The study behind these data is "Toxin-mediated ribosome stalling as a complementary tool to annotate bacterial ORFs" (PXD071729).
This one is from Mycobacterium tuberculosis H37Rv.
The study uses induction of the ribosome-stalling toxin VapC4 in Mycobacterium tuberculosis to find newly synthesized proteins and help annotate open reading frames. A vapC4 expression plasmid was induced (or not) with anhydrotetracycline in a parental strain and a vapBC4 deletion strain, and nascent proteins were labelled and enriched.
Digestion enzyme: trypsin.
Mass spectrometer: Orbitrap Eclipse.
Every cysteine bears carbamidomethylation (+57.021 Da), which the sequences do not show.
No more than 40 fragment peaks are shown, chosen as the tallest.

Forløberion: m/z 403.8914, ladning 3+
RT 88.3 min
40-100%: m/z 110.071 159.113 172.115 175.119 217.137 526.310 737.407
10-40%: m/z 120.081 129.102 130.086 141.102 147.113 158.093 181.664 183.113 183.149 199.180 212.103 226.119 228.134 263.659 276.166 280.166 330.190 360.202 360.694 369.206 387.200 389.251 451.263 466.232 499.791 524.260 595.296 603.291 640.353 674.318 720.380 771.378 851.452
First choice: MLLNPNHLTR selected as M+1 (fairly confident)
Modifications: none
Intensity explained: 55%
Bond coverage: 7 of 9
Observed mass: 1208.652 Da (M+1 peak)
Order not fixed by the main ion series: M1-L3
Assignments:
- 110.071: immonium H
- 158.093: y1-NH3
- 175.119: y1
- 212.103: int. NP
- 217.137: a2
- 228.134: int. LN
- 263.659: y4^2+
- 276.166: y2
- 360.202: y6-H2O^2+
- 360.694: y6-NH3^2+
- 369.206: y6^2+
- 389.251: y3
- 526.310: y4
- 640.353: y5
- 720.380: y6-NH3
- 737.407: y6
- 851.452: y7